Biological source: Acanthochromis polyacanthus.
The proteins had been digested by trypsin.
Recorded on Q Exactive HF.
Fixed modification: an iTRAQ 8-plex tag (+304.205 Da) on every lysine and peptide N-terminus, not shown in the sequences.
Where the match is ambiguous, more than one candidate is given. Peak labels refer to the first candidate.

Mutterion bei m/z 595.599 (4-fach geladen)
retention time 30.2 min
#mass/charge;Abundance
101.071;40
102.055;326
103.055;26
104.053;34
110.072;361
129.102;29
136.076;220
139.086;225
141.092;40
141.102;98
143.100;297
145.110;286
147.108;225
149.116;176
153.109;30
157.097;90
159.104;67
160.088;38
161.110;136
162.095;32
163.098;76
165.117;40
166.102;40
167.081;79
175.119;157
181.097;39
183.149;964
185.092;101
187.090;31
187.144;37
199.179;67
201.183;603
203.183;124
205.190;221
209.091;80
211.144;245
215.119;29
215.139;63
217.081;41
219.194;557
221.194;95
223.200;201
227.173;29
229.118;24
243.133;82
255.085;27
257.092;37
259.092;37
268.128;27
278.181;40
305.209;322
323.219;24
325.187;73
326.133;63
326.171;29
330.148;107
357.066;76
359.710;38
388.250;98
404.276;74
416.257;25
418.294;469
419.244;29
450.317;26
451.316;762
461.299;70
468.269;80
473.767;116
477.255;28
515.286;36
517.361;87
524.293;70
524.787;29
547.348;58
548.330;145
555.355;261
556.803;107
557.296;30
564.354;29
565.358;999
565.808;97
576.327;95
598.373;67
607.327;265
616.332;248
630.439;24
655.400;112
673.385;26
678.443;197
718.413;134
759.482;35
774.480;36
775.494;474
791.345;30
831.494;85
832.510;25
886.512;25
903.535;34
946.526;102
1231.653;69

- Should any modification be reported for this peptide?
  The answer is no.

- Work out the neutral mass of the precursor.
  It comes to 2378.367 Da, via (m/z − 1.00728) × 4.

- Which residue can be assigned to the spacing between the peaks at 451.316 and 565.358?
  Measured gap 114.042 versus residue mass 114.043: a match to asparagine (N).

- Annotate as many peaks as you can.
  451.316: y1
565.358: y2
678.443: y3
775.494: y4
388.250: y4 2+
418.294: b1
555.355: b2
278.181: b2 2+
718.413: b3
359.710: b3 2+
831.494: b4
416.257: b4 2+
946.526: b5
473.767: b5 2+
524.293: b6 2+
547.348: y2-H2O
548.330: y2-NH3
515.286: b6-H2O 2+
565.808: b7-H2O 2+
1231.653: b8-H2O
616.332: b8-H2O 2+
325.187: internal-PIN
102.055: imm E
110.072: imm H
136.076: imm Y
305.209: whole tag

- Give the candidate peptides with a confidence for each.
  * IHYLDTTTLIEPINK: 99%

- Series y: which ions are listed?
  y1, y2, y3 and y4.

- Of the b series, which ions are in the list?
  b1, b2, b3, b4, b5 and b6.